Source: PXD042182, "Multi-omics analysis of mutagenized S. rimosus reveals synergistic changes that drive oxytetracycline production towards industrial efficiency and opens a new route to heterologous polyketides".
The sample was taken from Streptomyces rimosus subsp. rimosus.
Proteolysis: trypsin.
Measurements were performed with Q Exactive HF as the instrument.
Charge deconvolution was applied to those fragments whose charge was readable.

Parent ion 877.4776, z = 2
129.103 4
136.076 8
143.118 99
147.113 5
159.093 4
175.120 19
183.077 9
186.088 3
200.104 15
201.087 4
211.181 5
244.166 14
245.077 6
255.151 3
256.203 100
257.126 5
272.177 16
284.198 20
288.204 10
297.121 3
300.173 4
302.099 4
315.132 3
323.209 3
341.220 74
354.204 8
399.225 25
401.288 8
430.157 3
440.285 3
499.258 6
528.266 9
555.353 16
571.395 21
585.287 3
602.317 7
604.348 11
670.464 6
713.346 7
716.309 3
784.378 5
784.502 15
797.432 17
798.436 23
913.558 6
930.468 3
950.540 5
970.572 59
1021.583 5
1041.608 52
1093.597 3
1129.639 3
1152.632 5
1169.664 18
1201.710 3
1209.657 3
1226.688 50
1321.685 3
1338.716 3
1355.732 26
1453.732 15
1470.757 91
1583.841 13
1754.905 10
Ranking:
1. [+57.0215]-LLDEGQAGENVGLLLR (80%)
Measured neutral mass: 1752.941 Da
Annotated peaks:
143.118  a1
175.120  y1
186.088  internal-GQ
200.104  internal-QA
245.077  internal-DE
256.203  a2
257.126  internal-GQA
284.198  b2
288.204  y2
297.121  internal-EGQ-H2O
302.099  internal-DEG
315.132  internal-EGQ
399.225  b3
401.288  y3
430.157  internal-DEGQ
528.266  b4
571.395  y5
585.287  b5
670.464  y6
713.346  b6
784.378  b7
784.502  y7
970.572  y9
1041.608  y10
1152.632  y11-NH3
1169.664  y11
1209.657  y12-NH3
1226.688  y12
1338.716  y13-NH3
1355.732  y13
1453.732  y14-NH3
1470.757  y14
1583.841  y15